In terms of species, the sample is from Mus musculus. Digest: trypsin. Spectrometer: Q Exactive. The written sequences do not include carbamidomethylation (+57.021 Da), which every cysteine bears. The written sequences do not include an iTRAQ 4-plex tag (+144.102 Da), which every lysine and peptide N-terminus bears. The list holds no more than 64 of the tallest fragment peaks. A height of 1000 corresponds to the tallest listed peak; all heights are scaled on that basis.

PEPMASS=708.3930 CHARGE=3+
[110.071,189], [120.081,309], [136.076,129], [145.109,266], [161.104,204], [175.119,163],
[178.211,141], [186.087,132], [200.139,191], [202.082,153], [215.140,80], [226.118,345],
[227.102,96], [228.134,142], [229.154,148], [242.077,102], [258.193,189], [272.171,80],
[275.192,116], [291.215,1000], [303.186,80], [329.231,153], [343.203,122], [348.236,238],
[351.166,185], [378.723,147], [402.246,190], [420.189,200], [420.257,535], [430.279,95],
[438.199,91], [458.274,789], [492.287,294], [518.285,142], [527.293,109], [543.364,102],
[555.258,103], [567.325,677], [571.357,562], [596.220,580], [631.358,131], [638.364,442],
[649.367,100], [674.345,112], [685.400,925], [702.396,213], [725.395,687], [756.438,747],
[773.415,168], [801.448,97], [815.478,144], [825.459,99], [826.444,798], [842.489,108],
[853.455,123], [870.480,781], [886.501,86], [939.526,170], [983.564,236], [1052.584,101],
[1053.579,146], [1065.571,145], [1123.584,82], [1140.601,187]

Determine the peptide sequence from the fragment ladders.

The precursor m/z of 708.3930 at charge 3+ translates to a neutral mass of 2122.157 Da.

y ions, from the C-terminus, starting at water plus a proton (19.018):
y1 291.215: +272.197 = K(+144.10)
y2 420.257: +129.042 = E
y3 567.325: +147.068 = F
y4 638.364: +71.039 = A
y5 725.395: +87.031 = S
y6 826.444: +101.049 = T
y7 939.526: +113.082 = L/I
y8 1053.579: +114.053 = N
y9 1140.601: +87.022 = S
Last y ion to MH+: 982.56 = an unread stretch

The b ladder begins at 1.007 (a proton) and is read from the N-terminus:
b1 258.193: +257.186 = L/I with the terminal +144.10
b2 329.231: +71.038 = A
b3 458.274: +129.043 = E
b4 571.357: +113.083 = L/I
b5 685.400: +114.043 = N
b6 756.438: +71.038 = A
b7 870.480: +114.042 = N
b8 983.564: +113.084 = L/I

Peptide match IAELNANLSNLTSAFEK; calc. mass 2122.151 Da. The masses do not tell L from I, so that choice is not read from the ladders.

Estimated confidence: very strong, 99%
Peak labels:
- 120.081: immonium F
- 145.109: intact tag
- 186.087: int. NA
- 200.139: int. LN-28
- 202.082: int. SN
- 215.140: int. LT
- 228.134: int. LN
- 258.193: b1
- 291.215: y1
- 329.231: b2
- 402.246: y2-18
- 420.257: y2
- 430.279: a3
- 458.274: b3
- 518.285: y8-18^2
- 527.293: y8^2
- 543.364: a4
- 567.325: y3
- 571.357: b4
- 638.364: y4
- 685.400: b5
- 725.395: y5
- 756.438: b6
- 826.444: y6
- 842.489: a7
- 853.455: b7-17
- 870.480: b7
- 939.526: y7
- 983.564: b8
- 1052.584: b9-18
- 1053.579: y8
- 1123.584: y9-17
- 1140.601: y9